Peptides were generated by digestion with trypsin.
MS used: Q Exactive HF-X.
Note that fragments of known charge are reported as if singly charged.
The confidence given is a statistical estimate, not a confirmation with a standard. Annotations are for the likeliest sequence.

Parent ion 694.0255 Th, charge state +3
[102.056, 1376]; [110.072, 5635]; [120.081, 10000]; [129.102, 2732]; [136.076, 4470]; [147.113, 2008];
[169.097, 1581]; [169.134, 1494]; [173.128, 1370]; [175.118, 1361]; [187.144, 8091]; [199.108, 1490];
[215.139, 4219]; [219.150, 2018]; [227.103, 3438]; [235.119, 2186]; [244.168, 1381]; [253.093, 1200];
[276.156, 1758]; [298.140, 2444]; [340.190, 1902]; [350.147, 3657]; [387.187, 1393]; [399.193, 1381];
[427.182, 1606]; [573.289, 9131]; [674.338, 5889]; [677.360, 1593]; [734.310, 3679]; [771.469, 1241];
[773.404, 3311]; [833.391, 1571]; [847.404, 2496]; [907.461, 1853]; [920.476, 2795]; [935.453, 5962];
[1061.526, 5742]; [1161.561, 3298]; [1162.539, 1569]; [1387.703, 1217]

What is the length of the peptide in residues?
19 residues.

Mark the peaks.
102.056 -> immonium E, 110.072 -> immonium H, 120.081 -> immonium F, 129.102 -> y(1)-H2O+, 147.113 -> y(1)+, 169.097 -> PA internal, 187.144 -> a(2)+, 199.108 -> PT internal, 215.139 -> b(2)+, 235.119 -> PH internal, 253.093 -> HD internal, 276.156 -> y(2)+, 298.140 -> PAE internal, 350.147 -> PHD internal, 387.187 -> y(3)-H2O+, 427.182 -> PAEE internal, 573.289 -> y(5)+, 674.338 -> y(6)+, 677.360 -> b(6)+, 773.404 -> y(7)+, 920.476 -> y(8)+, 1061.526 -> b(10)+

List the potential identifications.
TILPHDPTADVFVTPAEEK
Estimated confidence: 0.99
Lower-ranked matches: none

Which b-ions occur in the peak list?
b2, b6 and b10.